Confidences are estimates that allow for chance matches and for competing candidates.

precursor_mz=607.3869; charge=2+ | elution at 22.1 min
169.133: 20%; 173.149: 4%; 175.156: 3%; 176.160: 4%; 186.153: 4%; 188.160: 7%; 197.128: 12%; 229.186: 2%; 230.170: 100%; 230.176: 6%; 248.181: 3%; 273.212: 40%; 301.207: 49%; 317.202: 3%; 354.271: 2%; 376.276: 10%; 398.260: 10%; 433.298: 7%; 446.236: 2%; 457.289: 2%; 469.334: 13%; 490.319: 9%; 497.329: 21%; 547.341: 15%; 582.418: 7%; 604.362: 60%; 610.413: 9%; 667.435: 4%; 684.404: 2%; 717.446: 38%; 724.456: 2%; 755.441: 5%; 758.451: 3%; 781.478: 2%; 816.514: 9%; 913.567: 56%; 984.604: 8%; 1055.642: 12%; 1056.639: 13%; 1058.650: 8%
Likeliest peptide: [+229.1629]-APVIGGGGK[+229.1629]
Chance of being right: 0.99
Not ruled out: nothing close
Modified residues: a TMT 6/10/11-plex tag on the N-terminus and a TMT 6/10/11-plex tag on K9
Formula: C49[13C]8H98N12[15N]2O14
Monoisotopic mass: 1212.7596 Da
Precursor mass error: -0.3 ppm
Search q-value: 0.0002
Organism: Rattus norvegicus
Neutral mass: 1212.759 Da
Residues whose order the peaks leave open: none
Peak annotations: 169.133: int PV-CO; 197.128: int PV; 230.170: intact tag; 273.212: a1; 301.207: b1; 376.276: y1; 398.260: b2; 433.298: y2; 457.289: y8(2+); 469.334: a3; 490.319: y3; 497.329: b3; 547.341: y4; 582.418: a4; 604.362: y5; 610.413: b4; 667.435: b5; 717.446: y6; 724.456: b6; 781.478: b7; 816.514: y7; 913.567: y8

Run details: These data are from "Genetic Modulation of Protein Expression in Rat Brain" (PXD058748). Sample organism: Rattus norvegicus. The sample: material: whole brain. Peptides were produced with trypsin as the protease. Acquired on Orbitrap Fusion with HCD.